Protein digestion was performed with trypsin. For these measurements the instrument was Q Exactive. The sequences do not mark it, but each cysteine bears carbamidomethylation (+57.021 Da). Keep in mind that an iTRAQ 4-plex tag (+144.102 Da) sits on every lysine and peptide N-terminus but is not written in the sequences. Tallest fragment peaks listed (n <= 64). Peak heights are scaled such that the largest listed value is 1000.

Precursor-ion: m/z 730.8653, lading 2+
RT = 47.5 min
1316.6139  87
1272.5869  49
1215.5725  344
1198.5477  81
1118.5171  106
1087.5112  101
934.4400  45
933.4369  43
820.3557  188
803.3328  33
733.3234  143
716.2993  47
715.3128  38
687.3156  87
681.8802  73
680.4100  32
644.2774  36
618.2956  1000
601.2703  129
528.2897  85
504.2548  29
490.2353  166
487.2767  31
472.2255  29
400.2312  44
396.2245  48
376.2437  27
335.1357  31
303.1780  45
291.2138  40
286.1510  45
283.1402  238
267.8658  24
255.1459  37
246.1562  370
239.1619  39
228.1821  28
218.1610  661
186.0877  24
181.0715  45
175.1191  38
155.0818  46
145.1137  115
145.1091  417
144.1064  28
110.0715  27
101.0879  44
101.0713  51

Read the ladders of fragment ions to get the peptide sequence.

The neutral mass is 1459.716 Da for the 2+ precursor at m/z 730.8653.

y series, C-terminal residue first, counted from water plus a proton (19.018):
y2 303.1780: +284.1602 = a gap (could be Q + R, in either order)
y4 504.2548: +201.0768 = a gap (could be N + S, in either order)
y5 618.2956: +114.0408 = N
y6 733.3234: +115.0278 = D
y7 820.3557: +87.0323 = S
y8 933.4369: +113.0812 = L/I
y10 1118.5171: +185.0802 = a gap (could be A + N, or G + Q, in either order)
y11 1215.5725: +97.0554 = P
MH+ - last y ion: 245.15 = T with the terminal +144.10

b series, read from the N-terminus, starting from a proton (1.007):
b1 246.1562: +245.1489 = T with the terminal +144.10
b3 400.2312: +154.0750 = a gap (could be G + P, in either order)
b4 528.2897: +128.0585 = Q

Between the cleavages of b 400.2312 and y 1118.5171, by the precursor mass: 57.02 = G

From these steps alone: TPGQLSDN[gap 201.0768][gap 284.1602]. L is written for L/I.

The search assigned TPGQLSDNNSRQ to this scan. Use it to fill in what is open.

- NS: calculated 201.075, observed 201.0768
- RQ: calculated 284.160, observed 284.1602
The peptide's calculated mass is 1459.714 Da.

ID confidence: near certain
Peak annotations:
m/z 101.07: imm. Q
m/z 145.11: whole tag
m/z 155.08: internal PG
m/z 186.09: internal GQ
m/z 218.16: a1+
m/z 246.16: b1+
m/z 283.14: internal PGQ
m/z 286.15: y2-NH3+
m/z 303.18: y2+
m/z 396.22: internal PGQL
m/z 400.23: b3+
m/z 472.23: internal NNSR
m/z 504.25: y4+
m/z 528.29: b4+
m/z 601.27: y5-NH3+
m/z 618.30: y5+
m/z 715.31: y6-H2O+
m/z 716.30: y6-NH3+
m/z 733.32: y6+
m/z 803.33: y7-NH3+
m/z 820.36: y7+
m/z 933.44: y8+
m/z 934.44: y8+ isotope
m/z 1118.52: y10+
m/z 1198.55: y11-NH3+
m/z 1215.57: y11+